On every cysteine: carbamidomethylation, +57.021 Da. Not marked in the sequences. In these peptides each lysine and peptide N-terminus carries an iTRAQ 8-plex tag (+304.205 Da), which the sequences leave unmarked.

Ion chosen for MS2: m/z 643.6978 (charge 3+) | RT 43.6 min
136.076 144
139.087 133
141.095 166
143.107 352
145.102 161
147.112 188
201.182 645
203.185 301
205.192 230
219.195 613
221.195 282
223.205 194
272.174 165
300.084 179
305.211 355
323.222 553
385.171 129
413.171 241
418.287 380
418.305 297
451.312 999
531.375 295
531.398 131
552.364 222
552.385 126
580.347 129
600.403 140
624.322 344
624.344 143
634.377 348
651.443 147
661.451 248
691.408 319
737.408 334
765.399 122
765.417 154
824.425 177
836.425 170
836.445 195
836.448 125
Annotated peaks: y1 +K 451.312, y2 +E 580.347, y4 +DE 824.425, b1 +L 418.305, b2 +L 531.375, b3 +C 691.408, tag ion 305.211
Putative IDs:
1. LLCLTSLDEEK: 98%
Mods: only the fixed ones | Formula: C70[13C]14H145N19[15N]2O27S | Monoisotopic mass: 1928.0750 Da | Precursor mass error: -1.8 ppm | Bonds covered: 6 of 10 | Measured neutral mass: 1928.072 Da

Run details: Material from Felis catus was analysed. The peptides come from proteins digested with trypsin. Which instrument? TripleTOF 5600.